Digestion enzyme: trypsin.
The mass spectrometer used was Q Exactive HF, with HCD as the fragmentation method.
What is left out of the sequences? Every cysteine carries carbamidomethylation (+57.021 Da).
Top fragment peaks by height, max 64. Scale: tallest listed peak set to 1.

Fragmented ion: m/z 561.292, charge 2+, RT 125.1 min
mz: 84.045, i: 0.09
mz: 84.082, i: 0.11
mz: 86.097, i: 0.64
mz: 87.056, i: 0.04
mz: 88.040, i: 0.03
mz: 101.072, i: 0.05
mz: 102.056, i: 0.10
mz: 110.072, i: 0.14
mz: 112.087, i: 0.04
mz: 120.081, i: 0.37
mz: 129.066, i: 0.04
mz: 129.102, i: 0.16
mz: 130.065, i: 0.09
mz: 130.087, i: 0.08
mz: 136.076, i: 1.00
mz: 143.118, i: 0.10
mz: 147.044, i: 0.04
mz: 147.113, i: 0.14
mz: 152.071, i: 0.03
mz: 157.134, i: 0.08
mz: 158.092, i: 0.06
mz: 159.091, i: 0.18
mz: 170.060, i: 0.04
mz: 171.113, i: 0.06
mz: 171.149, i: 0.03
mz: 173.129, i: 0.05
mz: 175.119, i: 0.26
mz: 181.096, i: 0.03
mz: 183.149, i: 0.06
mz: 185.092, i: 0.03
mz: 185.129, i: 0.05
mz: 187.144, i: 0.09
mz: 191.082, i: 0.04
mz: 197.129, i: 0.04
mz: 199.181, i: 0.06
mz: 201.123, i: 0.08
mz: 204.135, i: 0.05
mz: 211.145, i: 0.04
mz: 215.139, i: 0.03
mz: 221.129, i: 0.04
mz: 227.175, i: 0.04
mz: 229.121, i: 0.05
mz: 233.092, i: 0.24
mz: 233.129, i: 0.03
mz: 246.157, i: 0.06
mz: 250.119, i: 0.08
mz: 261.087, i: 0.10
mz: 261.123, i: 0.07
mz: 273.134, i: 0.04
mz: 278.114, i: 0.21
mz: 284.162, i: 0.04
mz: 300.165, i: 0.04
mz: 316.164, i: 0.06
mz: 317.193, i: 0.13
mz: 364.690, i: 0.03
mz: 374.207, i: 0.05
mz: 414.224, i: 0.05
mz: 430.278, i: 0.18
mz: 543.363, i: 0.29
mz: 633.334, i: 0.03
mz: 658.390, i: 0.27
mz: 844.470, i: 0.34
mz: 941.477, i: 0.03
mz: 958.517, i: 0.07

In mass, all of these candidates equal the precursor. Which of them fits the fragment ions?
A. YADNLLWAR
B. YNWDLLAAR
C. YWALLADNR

Select B (YNWDLLAAR). The b and y ion matches total 3 for A, 9 for B and 2 for C.

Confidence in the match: confident
Assignments: 86.097 imm. L/I | 87.056 imm. N | 88.040 imm. D | 112.087 imm. R-NH3 | 136.076 imm. Y | 157.134 LA-CO internal | 158.092 y1-NH3 | 159.091 imm. W | 175.119 y1 | 185.129 LA internal | 199.181 LL-CO internal | 201.123 DL-CO internal | 227.175 LL internal | 229.121 DL internal | 246.157 y2 | 250.119 a2 | 261.087 b2-NH3 | 278.114 b2 | 300.165 y3-NH3 | 317.193 y3 | 414.224 y7-NH3²⁺ | 430.278 y4 | 543.363 y5 | 658.390 y6 | 844.470 y7 | 941.477 y8-NH3 | 958.517 y8